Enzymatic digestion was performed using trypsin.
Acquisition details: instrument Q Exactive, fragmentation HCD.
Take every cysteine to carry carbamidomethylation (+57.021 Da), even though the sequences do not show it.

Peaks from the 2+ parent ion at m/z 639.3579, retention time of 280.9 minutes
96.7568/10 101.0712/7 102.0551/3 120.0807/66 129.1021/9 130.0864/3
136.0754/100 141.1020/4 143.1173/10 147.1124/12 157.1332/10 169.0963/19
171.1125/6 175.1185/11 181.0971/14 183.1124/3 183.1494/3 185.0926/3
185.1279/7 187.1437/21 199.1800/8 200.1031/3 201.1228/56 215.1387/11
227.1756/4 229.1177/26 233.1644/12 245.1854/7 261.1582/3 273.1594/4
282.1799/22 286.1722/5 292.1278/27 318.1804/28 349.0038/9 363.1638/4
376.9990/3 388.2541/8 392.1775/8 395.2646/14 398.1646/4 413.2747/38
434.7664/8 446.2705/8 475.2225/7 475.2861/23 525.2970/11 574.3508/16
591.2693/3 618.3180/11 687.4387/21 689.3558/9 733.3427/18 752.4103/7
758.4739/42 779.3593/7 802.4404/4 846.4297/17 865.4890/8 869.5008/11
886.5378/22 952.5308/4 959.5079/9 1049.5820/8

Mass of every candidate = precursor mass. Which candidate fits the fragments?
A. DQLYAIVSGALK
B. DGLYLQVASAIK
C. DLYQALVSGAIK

Selected: C, DLYQALVSGAIK. Matched b and y ion counts: 7 for A, 1 for B and 12 for C.

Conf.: high, 99%
Explained peaks: 101.0712 is imm(Q), 129.1021 is y1-H2O, 130.0864 is y1-NH3, 136.0754 is imm(Y), 147.1124 is y1, 157.1332 is int. AL-CO, 185.1279 is int. AL, 200.1031 is int. QA, 201.1228 is a2, 229.1177 is b2, 292.1278 is int. YQ, 363.1638 is int. YQA, 388.2541 is y4, 392.1775 is b3, 434.7664 is y9-H2O++, 475.2861 is y5, 525.2970 is y10++, 574.3508 is y6, 591.2693 is b5, 687.4387 is y7, 758.4739 is y8, 869.5008 is y9-NH3, 886.5378 is y9, 1049.5820 is y10